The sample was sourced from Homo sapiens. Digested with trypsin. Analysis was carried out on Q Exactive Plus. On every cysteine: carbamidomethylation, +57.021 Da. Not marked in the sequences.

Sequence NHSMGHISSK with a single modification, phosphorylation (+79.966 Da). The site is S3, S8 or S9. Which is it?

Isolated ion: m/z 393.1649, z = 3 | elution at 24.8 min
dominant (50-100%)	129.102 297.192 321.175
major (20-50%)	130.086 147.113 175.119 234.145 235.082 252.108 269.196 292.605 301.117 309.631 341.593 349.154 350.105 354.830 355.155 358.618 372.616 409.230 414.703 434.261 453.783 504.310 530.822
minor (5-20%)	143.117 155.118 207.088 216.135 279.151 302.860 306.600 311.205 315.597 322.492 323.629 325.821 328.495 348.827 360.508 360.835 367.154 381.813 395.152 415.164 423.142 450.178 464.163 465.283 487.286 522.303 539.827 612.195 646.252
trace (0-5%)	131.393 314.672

NHS(+79.97)MGHISSK, modified at S3. Fits S3, not S8: y3+ at 321.175, b6++ at 372.616 and y4+ at 434.261. The site that agrees with y2+ at 234.145, y3+ at 321.175 and y4+ at 434.261 is S3 and not S9.

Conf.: 0.99
Fragment annotation:
129.10: y1-H2O+
130.09: y1-NH3+
147.11: y1+
216.14: y2-H2O+
234.15: y2+
235.08: b2-NH3+
252.11: b2+
314.67: y6++
321.18: y3+
323.63: b6-H3PO4++
360.51: precursor-H3PO4+++
372.62: b6++
414.70: y8-H3PO4++
434.26: y4+
464.16: b8-NH3++
646.25: b6-H3PO4+